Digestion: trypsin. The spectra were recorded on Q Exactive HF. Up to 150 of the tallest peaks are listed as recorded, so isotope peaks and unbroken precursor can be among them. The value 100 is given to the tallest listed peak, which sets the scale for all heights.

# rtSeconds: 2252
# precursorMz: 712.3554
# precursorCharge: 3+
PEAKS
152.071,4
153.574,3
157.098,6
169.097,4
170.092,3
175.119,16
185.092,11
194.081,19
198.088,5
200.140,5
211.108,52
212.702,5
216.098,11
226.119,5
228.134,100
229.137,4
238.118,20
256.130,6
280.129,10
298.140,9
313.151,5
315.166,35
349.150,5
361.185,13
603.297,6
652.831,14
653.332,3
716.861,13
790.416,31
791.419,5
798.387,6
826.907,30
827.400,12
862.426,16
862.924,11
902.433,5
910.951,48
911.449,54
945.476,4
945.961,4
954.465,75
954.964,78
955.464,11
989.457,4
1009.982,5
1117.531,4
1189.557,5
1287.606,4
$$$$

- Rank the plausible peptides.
    VQSPAGYQVAQTDATTRGER 99%

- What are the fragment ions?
  157.098 is internal SP-CO, 169.097 is internal PA, 175.119 is y1, 185.092 is internal SP, 198.088 is internal QS-H2O, 200.140 is a2, 211.108 is b2-NH3, 216.098 is internal QS, 226.119 is internal PAG, 228.134 is b2, 229.137 is b2 M+1, 238.118 is internal SPA-H2O, 256.130 is internal SPA, 298.140 is b3-NH3, 313.151 is internal QSP, 315.166 is b3, 349.150 is internal GYQ, 361.185 is y3, 603.297 is y11 2+, 652.831 is y12 2+, 653.332 is y12 2+ M+1, 716.861 is y13 2+, 790.416 is y7, 791.419 is y7 M+1, 798.387 is y14 2+, 826.907 is y15 2+, 862.426 is y16 2+, 862.924 is y16 2+ M+1, 902.433 is y17-NH3 2+, 910.951 is y17 2+, 911.449 is y17 2+ M+1, 945.961 is y18-NH3 2+, 954.465 is y18 2+, 954.964 is y18 2+ M+1, 955.464 is y18 2+ M+2, 989.457 is y9-NH3, 1009.982 is y19-NH3 2+, 1117.531 is y10-NH3

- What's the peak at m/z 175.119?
  m/z 175.119 = y1; the last residue (R), charge 1+.

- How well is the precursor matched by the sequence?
  Error +1.9 ppm vs. calculated m/z 712.3540.

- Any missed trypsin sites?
  1, located after R17.